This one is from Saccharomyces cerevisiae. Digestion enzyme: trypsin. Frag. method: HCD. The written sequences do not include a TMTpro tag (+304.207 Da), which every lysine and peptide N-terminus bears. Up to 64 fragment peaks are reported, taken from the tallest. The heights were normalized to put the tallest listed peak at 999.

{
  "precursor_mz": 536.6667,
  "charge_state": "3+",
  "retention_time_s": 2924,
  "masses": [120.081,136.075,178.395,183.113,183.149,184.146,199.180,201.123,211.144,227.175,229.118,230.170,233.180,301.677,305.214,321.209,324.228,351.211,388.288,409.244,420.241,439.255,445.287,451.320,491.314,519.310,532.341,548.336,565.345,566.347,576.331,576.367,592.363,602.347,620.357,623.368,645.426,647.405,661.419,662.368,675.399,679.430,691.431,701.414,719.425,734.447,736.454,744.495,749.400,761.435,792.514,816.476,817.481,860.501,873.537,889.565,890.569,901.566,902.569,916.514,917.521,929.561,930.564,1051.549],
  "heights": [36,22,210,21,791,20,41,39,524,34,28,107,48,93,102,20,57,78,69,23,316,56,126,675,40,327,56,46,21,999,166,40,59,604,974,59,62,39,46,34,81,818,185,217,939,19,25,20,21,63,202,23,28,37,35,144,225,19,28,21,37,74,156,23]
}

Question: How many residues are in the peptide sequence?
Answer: It contains 9 residues.

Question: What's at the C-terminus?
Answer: K, lysine.

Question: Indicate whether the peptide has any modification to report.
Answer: No modification to report.

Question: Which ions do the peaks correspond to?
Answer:
y1: 451.320
y2: 566.347
y3: 679.430
y4: 792.514
y5: 889.565
y5++: 445.287
b1: 420.241
b2: 519.310
b3: 620.357
b4: 719.425
b5: 816.476
b6: 929.561
y2-H2O: 548.336
y3-H2O: 661.419
b3-H2O: 602.347
b4-H2O: 701.414
a2: 491.314
a3: 592.363
a4: 691.431
a6: 901.566
internal VT-H2O: 183.113
internal PL-CO: 183.149
internal LL-CO: 199.180
internal VT: 201.123
internal PL: 211.144
internal LL: 227.175
internal LD: 229.118
internal PLL: 324.228
internal PLLD: 439.255
tag ion: 305.214

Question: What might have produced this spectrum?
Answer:
  DVTVPLLDK, 0.99

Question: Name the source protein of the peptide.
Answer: Cysteine--tRNA ligase (YNL247W, P53852), residues 214 to 222.

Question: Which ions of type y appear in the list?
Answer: y1, y2, y3, y4 and y5.